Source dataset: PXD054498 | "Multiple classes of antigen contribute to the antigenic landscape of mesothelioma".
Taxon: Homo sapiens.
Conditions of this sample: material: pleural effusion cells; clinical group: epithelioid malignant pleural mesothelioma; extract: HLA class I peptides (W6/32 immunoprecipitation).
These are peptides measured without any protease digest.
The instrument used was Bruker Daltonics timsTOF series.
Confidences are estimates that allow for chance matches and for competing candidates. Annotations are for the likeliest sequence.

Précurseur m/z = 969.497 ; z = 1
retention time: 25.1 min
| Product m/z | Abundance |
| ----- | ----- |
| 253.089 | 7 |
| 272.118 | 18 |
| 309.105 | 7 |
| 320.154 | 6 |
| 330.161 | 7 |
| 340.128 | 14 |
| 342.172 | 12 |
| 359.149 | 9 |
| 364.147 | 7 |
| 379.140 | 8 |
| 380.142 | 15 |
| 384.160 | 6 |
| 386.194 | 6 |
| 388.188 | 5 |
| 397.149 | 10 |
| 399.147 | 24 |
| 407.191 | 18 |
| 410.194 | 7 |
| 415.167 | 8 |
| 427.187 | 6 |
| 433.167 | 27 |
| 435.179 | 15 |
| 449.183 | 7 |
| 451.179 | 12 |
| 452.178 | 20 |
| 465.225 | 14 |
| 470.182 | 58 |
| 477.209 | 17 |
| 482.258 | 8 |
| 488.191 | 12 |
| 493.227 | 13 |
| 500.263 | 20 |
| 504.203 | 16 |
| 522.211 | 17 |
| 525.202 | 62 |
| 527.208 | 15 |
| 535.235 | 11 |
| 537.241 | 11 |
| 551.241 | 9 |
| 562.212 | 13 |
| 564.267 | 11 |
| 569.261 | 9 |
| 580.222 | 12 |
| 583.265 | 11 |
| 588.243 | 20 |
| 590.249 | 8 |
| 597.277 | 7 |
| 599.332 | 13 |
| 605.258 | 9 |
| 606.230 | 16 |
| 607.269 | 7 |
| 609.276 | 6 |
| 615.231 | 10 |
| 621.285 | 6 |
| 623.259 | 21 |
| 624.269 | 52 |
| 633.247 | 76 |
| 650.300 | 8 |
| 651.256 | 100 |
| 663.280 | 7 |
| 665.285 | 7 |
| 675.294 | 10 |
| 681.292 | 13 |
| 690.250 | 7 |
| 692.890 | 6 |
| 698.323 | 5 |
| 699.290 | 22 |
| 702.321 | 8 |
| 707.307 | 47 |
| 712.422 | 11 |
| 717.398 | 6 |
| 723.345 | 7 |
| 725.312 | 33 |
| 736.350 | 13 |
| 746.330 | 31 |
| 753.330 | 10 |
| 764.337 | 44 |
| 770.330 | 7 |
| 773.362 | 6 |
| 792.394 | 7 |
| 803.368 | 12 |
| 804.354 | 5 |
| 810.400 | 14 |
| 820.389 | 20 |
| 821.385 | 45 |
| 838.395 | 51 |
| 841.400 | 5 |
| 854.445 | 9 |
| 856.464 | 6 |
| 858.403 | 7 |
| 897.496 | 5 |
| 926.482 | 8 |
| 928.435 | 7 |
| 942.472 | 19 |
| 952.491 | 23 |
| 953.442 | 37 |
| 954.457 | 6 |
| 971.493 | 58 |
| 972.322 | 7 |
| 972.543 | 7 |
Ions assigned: 253.089 b2, 340.128 b3, 379.140 b4-H2O, 386.194 internal GQVT, 397.149 b4, 525.202 b5, 624.269 b6, 707.307 b7-H2O, 717.398 y7, 725.312 b7, 810.400 a8, 820.389 b8-H2O, 821.385 b8-NH3, 838.395 b8, 854.445 y8, 952.491 prec-NH3
Matches:
- DHSGQVTIL (confidence 99%)
Modified residues: none
Molecular formula: C41H68N12O15
Theoretical neutral mass: 968.4927 Da
Intensity explained: 25%
Protein match: WD repeat and FYVE domain-containing protein 2 (WDFY2, Q96P53)
Position in protein: 174-182
Stretches of unproven order: none